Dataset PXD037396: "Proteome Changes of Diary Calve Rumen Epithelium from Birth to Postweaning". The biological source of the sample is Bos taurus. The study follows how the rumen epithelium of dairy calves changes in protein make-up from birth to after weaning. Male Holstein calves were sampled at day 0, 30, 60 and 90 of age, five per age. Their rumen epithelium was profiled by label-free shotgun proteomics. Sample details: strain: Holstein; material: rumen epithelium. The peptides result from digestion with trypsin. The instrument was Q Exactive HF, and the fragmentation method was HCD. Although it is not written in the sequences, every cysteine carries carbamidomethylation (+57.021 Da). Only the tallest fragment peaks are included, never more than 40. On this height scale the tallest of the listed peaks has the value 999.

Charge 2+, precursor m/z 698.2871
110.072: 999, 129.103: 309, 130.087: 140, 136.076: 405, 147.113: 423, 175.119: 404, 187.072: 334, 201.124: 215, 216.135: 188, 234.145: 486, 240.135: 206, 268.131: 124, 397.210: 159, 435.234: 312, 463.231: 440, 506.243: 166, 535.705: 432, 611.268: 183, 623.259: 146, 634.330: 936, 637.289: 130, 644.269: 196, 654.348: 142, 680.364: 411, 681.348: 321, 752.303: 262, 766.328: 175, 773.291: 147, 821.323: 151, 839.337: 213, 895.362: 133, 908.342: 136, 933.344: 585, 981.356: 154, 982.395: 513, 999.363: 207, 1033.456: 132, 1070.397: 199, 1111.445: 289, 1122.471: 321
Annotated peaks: 147.11 [y1] | 234.15 [y2] | 397.21 [y3] | 644.27 [y5] | 933.34 [y7] | 1070.40 [y8] | 535.71 [y8++] | 463.23 [b4] | 623.26 [b5] | 752.30 [b6] | 839.34 [b7] | 999.36 [b8] | 129.10 [y1-H2O] | 130.09 [y1-NH3] | 216.14 [y2-H2O] | 821.32 [b7-H2O] | 981.36 [b8-H2O] | 435.23 [a4] | 110.07 [imm H] | 136.08 [imm Y]
Candidate peptides:
1. [Gln->pyro-Glu]-QTIHCESCYSK (prob. 0.99)
Precursor error: +0.1 ppm | Share of listed intensity explained: 54% | Protein match: Sciellin (SCEL, A0A3Q1LGF4) | Measured neutral mass: 1394.560 Da